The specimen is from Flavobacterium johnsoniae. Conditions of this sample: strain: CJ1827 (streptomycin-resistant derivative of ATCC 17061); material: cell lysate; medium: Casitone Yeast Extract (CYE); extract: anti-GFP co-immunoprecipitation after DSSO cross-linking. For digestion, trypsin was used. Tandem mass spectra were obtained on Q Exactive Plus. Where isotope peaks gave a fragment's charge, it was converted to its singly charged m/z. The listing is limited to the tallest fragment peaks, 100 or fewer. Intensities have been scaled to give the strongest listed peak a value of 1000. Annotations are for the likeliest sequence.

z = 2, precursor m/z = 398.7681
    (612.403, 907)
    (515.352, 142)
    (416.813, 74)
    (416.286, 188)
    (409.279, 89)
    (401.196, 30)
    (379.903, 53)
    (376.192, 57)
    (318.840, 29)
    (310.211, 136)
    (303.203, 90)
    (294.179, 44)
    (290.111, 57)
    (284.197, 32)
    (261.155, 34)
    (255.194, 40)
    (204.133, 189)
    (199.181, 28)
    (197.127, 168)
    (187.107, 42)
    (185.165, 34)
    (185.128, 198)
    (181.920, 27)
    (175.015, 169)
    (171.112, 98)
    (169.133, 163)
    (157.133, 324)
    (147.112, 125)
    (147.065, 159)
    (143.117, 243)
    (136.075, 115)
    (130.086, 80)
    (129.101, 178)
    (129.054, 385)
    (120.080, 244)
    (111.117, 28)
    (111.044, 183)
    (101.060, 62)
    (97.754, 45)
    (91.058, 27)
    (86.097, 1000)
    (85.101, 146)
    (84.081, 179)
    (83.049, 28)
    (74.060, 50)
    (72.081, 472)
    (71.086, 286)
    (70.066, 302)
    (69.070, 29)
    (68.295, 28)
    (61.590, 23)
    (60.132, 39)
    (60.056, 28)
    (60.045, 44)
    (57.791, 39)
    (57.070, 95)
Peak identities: 86.097 = L/I immonium, 612.403 = y6, 72.081 = V immonium, 157.133 = a2, 70.066 = P immonium, 185.128 = b2, 204.133 = y2, 416.286 = y4, 84.081 = K-NH3 immonium, 129.101 = y1-H2O, 197.127 = PV internal, 169.133 = PV-CO internal, 515.352 = y5, 310.211 = PVL internal, 147.112 = y1, 303.203 = y3, 409.279 = PVLV internal, 130.086 = y1-NH3, 187.107 = y2-NH3
Peptide call: LAPVLVGK (99%)
PTMs: none | Chemical formula: C38H69N9O9 | Calculated mass: 795.5218 Da | Cleavages seen: 6 of 7 | Specificity: one end was not made by the enzyme | Order taken from the database: L1-A2